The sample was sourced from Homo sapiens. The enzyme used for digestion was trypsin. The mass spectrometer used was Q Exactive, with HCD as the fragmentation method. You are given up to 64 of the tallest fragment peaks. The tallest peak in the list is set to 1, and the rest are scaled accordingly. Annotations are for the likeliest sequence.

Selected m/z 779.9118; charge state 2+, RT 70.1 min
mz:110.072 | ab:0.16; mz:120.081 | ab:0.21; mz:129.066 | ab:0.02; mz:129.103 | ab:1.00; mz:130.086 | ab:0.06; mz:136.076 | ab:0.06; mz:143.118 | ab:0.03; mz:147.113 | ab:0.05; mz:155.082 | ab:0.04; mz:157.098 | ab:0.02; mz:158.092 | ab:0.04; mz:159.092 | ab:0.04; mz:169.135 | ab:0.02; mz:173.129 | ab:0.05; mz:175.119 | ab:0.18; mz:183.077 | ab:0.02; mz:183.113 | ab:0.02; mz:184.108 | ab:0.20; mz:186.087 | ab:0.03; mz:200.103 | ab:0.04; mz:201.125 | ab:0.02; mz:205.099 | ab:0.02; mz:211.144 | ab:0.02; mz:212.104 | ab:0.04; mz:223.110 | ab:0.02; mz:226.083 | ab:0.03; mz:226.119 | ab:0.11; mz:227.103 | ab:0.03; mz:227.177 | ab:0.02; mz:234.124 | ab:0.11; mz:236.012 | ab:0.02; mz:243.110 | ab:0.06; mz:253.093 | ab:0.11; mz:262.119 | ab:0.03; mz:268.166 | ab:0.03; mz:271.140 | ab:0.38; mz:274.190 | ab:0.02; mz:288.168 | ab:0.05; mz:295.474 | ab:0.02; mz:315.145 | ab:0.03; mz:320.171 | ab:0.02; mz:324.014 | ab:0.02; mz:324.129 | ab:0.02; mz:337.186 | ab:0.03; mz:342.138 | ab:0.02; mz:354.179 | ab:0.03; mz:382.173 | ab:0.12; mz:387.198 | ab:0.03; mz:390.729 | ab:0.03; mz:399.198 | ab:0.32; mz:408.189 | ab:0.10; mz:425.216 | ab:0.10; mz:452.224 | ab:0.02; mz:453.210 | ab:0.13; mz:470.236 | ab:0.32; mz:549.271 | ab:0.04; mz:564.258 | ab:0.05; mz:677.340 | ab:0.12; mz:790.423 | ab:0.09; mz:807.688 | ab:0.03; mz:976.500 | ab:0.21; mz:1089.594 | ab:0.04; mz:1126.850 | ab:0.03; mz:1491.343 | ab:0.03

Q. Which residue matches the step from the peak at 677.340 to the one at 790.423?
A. The step is 113.083; leucine or isoleucine (L/I) has residue mass 113.084 and matches it.

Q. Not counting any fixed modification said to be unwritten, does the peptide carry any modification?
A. Yes, namely carbamidomethylation on the N-terminus and carbamidomethylation on C9.

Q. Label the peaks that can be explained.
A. y1 (175.12), y5 (564.26), y6 (677.34), y7 (790.42), y8 (976.50), y9 (1089.59), b1 (157.10), b2 (271.14), b3 (399.20), b4 (470.24), y1-NH3 (158.09), y4-NH3 (387.20), b3-NH3 (382.17), b4-H2O (452.22), b4-NH3 (453.21), a1 (129.10), internal GA (129.07), internal QA (200.10), internal LL (227.18), internal NQ (243.11), imm W (159.09)

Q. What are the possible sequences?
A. [Carbamidomethyl]-VNQAIWLLC[Carbamidomethyl]TGAR (0.85)

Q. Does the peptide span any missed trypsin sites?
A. Zero.

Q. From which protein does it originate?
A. Small ribosomal subunit protein uS7 (RPS5, P46782), residues 147 to 159.

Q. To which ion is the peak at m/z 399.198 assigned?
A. The peak at m/z 399.198 is b3: the first 3 residues (VNQ), charge 1+.

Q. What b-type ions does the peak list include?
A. b1, b2, b3 and b4.